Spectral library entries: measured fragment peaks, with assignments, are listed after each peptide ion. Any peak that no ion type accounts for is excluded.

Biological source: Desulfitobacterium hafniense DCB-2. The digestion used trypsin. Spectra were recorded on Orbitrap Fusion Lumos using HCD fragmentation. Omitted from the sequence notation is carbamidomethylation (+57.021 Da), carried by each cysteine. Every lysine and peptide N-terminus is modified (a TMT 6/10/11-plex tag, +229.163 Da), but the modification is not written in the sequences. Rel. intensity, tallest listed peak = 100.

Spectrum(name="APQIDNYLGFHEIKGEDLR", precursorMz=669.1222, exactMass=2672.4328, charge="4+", mz=np.array([110.072, 120.082, 136.077, 175.120, 226.121, 230.079, 230.172, 273.215, 288.206, 301.210, 415.291, 442.589, 471.203, 498.329, 526.324, 594.845, 639.407, 663.378, 736.912, 754.438, 765.424, 821.968, 868.480, 903.493, 1003.554, 1031.544, 1188.684]), rel_int=np.array([22, 19, 58, 21, 8, 12, 32, 10, 100, 35, 17, 8, 10, 8, 62, 8, 12, 24, 12, 25, 40, 17, 53, 12, 8, 12, 9]), label=["imm(H)", "imm(F)", "imm(Y)", "y1", "int(PQ)", "int(DN)", "intact tag", "a1", "y2", "b1", "int(KG)", "y9+++", "int(GFHE)", "a3", "b3", "y8++", "b4", "y9++", "y10++", "b5", "y11++", "y12++", "b6", "y13++", "a7", "b7", "y8"])
Estimated confidence: 99%

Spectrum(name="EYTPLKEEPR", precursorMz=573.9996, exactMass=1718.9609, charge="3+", mz=np.array([136.077, 158.093, 175.120, 230.172, 255.147, 272.174, 331.220, 359.216, 494.286, 522.281, 549.335, 549.835, 595.869, 596.370, 623.329, 660.391, 681.388, 724.912, 826.496, 1097.662, 1098.663]), rel_int=np.array([5, 5, 26, 49, 17, 100, 16, 19, 5, 14, 4, 5, 9, 12, 19, 10, 5, 24, 5, 6, 8]), label=["imm(Y)", "y1-NH3", "y1", "intact tag", "y2-NH3", "y2", "a1", "b1", "a2", "b2", "y7++", "y7++ 13C", "b6++", "b6++ 13C", "b3", "b7++", "y9++", "b8++", "int(PLKEE)", "y7", "y7 13C"])
Estimated confidence: 99%

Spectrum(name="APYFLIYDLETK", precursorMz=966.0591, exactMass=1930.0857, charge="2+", mz=np.array([120.082, 136.077, 230.172, 233.130, 233.167, 261.125, 261.162, 273.215, 279.100, 283.146, 301.210, 311.142, 376.279, 392.185, 398.264, 408.195, 424.226, 477.328, 505.269, 521.280, 533.334, 561.329, 588.361, 606.371, 634.365, 680.403, 708.398, 719.457, 793.488, 821.483, 834.484, 906.573, 934.568, 979.538, 997.549, 1097.632, 1110.634, 1111.637, 1212.661, 1223.719, 1370.786, 1630.907]), rel_int=np.array([2, 4, 100, 18, 3, 31, 4, 41, 2, 2, 55, 3, 19, 4, 6, 38, 2, 30, 2, 18, 10, 18, 3, 16, 4, 16, 30, 28, 6, 26, 15, 3, 11, 2, 26, 2, 11, 14, 8, 6, 3, 2]), label=["imm(F)", "imm(Y)", "intact tag", "int(PY-CO)", "int(FL-CO)", "int(PY)", "int(FL)", "a1", "int(YD)", "int(YF-CO)", "b1", "int(YF)", "y1", "int(IYD)", "b2", "int(PYF)", "int(YFL)", "y2", "int(LIYD)", "int(PYFL)", "a3", "b3", "y3-H2O", "y3", "int(PYFLI)", "a4", "b4", "y4", "a5", "b5", "y5", "a6", "b6", "y6-H2O", "y6", "b7", "y7", "y7 13C", "b8", "y8", "y9", "y11"])
Estimated confidence: 99%

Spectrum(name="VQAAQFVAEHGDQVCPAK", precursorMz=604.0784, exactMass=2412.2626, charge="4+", mz=np.array([101.072, 110.072, 120.082, 133.044, 195.090, 230.173, 249.101, 267.112, 272.690, 301.247, 310.118, 329.243, 338.150, 352.706, 376.281, 438.178, 439.162, 447.319, 457.303, 500.346, 528.341, 544.373, 571.384, 599.379, 655.865, 684.376, 699.444, 704.405, 727.439, 741.890, 796.915, 805.920, 855.455, 874.510, 973.579, 1044.617, 1173.661]), rel_int=np.array([3, 13, 13, 24, 3, 15, 2, 3, 16, 4, 7, 7, 3, 3, 34, 8, 2, 30, 16, 4, 25, 100, 2, 19, 7, 5, 3, 10, 26, 27, 2, 29, 4, 14, 10, 8, 14]), label=["imm(Q)", "imm(H)", "imm(F)", "imm(C(cam))", "int(HG)", "intact tag", "int(EH-H2O)", "int(EH)", "y3++", "a1", "int(HGD)", "b1", "int(AEH)", "y4++", "y1", "int(HGDQ)", "int(EHGD)", "y2", "b2", "a3", "b3", "y3", "a4", "b4", "b10++", "b11++", "a5", "y4", "b5", "b12++", "b13-H2O++", "b13++", "b14++", "b6", "b7", "b8", "b9"])
Estimated confidence: 99%

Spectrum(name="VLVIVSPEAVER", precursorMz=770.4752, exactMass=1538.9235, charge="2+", mz=np.array([158.094, 175.120, 185.093, 185.166, 199.109, 213.161, 227.104, 230.172, 287.137, 298.142, 301.246, 304.164, 312.231, 314.137, 326.246, 329.241, 385.175, 386.207, 397.211, 403.233, 414.331, 442.327, 474.271, 513.400, 526.255, 541.396, 626.486, 654.480, 683.341, 700.367, 753.549, 787.400, 822.571, 840.582, 886.469, 999.553, 1066.678, 1098.623, 1137.717, 1211.707]), rel_int=np.array([5, 42, 4, 7, 5, 11, 16, 100, 7, 19, 43, 5, 4, 9, 5, 62, 8, 4, 8, 4, 9, 65, 30, 9, 4, 61, 3, 48, 10, 16, 30, 20, 8, 24, 29, 44, 6, 44, 4, 65]), label=["y1-NH3", "y1", "int(SP)", "int(LV-CO)", "int(PE-CO)", "int(LV)", "int(PE)", "intact tag", "y2-NH3", "int(PEA)", "a1", "y2", "int(VIV)", "int(SPE)", "int(LVI)", "b1", "int(SPEA)", "y3-NH3", "int(PEAV)", "y3", "a2", "b2", "y4", "a3", "int(PEAVE)", "b3", "a4", "b4", "y6-NH3", "y6", "b5", "y7", "b6-H2O", "b6", "y8", "y9", "b8", "y10", "b9", "y11"])
Estimated confidence: 99%

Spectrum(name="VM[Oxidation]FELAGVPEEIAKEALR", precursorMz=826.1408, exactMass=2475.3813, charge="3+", mz=np.array([120.082, 175.120, 227.104, 230.172, 301.246, 329.241, 356.149, 458.797, 515.341, 579.860, 688.392, 692.909, 752.391, 801.477, 804.808, 865.471, 872.514, 916.585, 929.537, 936.508, 993.533, 1028.600, 1092.604, 1158.712, 1367.780, 1384.808, 1540.903, 1611.939]), rel_int=np.array([7, 28, 7, 55, 36, 24, 14, 8, 9, 12, 37, 56, 19, 27, 52, 11, 16, 16, 35, 7, 33, 11, 10, 9, 10, 100, 12, 11]), label=["imm(F)", "y1", "int(PE)", "intact tag", "a1", "b1", "int(PEE)", "y6++", "y7++", "y8++", "b4-CH4SO", "y10++", "b4", "b5-CH4SO", "prec-CH4SO+++", "b5", "b6-CH4SO", "y6", "b7-CH4SO", "b6", "b7", "b8-CH4SO", "b8", "y8", "y10-NH3", "y10", "y12", "y13"])
Estimated confidence: 99%